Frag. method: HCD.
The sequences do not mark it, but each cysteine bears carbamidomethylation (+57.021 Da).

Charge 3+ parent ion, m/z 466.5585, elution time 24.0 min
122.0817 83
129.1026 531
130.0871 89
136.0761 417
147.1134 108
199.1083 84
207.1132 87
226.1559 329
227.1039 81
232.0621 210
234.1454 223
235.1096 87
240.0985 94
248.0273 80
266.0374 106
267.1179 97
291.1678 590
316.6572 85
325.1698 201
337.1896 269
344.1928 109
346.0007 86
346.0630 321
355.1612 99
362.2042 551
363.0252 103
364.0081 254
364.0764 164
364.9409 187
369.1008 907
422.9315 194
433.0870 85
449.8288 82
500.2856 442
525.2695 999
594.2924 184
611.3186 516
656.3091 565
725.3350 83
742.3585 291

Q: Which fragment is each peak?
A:
y(1) 147.11
y(2) 234.15
y(3) 291.17
y(4) 362.20
y(5) 525.27
y(6) 656.31
b(2) 226.16
b(5) 611.32
b(6) 742.36
y(1)-H2O 129.10
y(1)-NH3 130.09
y(4)-H2O 344.19
b(3)-H2O 337.19
b(5)-NH3 594.29
b(6)-NH3 725.34
internal-PE-CO 199.11
internal-YA-CO 207.11
internal-PE 227.10
internal-YA 235.11
internal-PEQ 355.16
immonium Y 136.08

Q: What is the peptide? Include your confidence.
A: KPEQQMMYAGSK
Match confidence: 99%

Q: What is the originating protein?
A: Glia maturation factor beta (GMFB, P60983), residues 97 to 108; it is shared, with other genes numbering 1.

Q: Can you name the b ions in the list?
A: b2, b5 and b6.

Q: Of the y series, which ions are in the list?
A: y1, y2, y3, y4, y5 and y6.